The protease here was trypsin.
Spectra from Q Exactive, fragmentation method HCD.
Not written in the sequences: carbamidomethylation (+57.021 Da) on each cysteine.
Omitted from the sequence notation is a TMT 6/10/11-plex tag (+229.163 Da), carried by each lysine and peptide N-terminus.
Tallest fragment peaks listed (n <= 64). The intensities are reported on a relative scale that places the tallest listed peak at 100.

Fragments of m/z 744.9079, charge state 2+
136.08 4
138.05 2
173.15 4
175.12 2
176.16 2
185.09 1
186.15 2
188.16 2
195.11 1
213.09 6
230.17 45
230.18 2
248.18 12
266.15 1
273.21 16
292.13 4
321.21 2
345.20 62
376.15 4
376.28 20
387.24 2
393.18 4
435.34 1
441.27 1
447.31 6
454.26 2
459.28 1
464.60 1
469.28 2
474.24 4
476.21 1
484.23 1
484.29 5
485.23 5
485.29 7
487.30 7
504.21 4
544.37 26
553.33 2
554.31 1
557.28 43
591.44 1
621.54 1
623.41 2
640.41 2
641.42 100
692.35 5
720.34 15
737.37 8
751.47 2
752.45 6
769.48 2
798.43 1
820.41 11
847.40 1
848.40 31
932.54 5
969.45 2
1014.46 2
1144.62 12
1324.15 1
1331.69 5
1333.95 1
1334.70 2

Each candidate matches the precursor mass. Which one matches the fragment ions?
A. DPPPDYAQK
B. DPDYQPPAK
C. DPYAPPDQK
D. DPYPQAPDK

The answer is DPDYQPPAK, option B.

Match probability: 99%
Fragment matches:
- y4, 641.42
- b1, 345.20
- intact tag, 230.17
- b3, 557.28
- b5, 848.40
- y3, 544.37
- y1, 376.28
- b4, 720.34
- y8, 1144.62
- a5, 820.41
- y2, 447.31
- int(PD), 213.09
- y5-NH3, 752.45
- y6, 932.54
- a4, 692.35
- int(PDYQ), 504.21
- int(PDY), 376.15
- int(YQ), 292.13
- imm Y, 136.08
- y5, 769.48
- y4^2, 321.21
- y4-H2O, 623.41
- int(PP), 195.11
- int(PPA), 266.15
- int(PD-CO), 185.09